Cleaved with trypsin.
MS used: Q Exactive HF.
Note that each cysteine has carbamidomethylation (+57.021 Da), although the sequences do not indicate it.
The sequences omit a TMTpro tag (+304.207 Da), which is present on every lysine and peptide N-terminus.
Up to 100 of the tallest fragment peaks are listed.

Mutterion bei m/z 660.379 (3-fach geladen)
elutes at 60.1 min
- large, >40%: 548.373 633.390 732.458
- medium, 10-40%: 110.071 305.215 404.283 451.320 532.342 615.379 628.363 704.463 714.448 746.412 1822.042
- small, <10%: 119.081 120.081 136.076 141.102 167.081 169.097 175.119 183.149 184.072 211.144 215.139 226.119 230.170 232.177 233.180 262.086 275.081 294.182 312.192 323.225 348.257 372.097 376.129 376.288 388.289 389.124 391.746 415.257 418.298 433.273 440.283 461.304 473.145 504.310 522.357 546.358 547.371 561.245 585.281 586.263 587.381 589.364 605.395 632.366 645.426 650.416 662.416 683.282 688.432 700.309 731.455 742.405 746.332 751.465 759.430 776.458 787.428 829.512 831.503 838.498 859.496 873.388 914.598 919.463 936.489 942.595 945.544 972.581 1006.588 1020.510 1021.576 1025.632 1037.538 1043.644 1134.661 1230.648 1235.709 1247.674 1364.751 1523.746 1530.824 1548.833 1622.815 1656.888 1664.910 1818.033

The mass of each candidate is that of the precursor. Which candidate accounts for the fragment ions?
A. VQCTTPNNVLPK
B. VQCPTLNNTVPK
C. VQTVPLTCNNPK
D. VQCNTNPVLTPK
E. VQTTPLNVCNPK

Candidate C: VQTVPLTCNNPK. Matched b and y fragment ions: 4 for A, 4 for B, 14 for C, 4 for D and 7 for E.

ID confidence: very strong, 99%
Explained peaks: 183.15 -> int(PL-CO) | 211.14 -> int(PL) | 215.14 -> int(LT) | 262.09 -> int(TC) | 275.08 -> int(CN) | 294.18 -> int(PLT-H2O) | 305.22 -> intact tag | 312.19 -> int(PLT) | 376.13 -> int(TCN) | 376.29 -> a1 | 389.12 -> int(CNN) | 404.28 -> b1 | 451.32 -> y1 | 532.34 -> b2 | 548.37 -> y2 | 586.26 -> int(PLTCN) | 605.40 -> a3 | 615.38 -> b3-H2O | 633.39 -> b3 | 662.42 -> y3 | 700.31 -> int(PLTCNN) | 704.46 -> a4 | 714.45 -> b4-H2O | 732.46 -> b4 | 759.43 -> y4-NH3 | 776.46 -> y4 | 829.51 -> b5 | 914.60 -> a6 | 919.46 -> y5-NH3 | 936.49 -> y5 | 942.60 -> b6 | 1020.51 -> y6-NH3 | 1025.63 -> b7-H2O | 1037.54 -> y6 | 1043.64 -> b7 | 1230.65 -> y8-NH3 | 1247.67 -> y8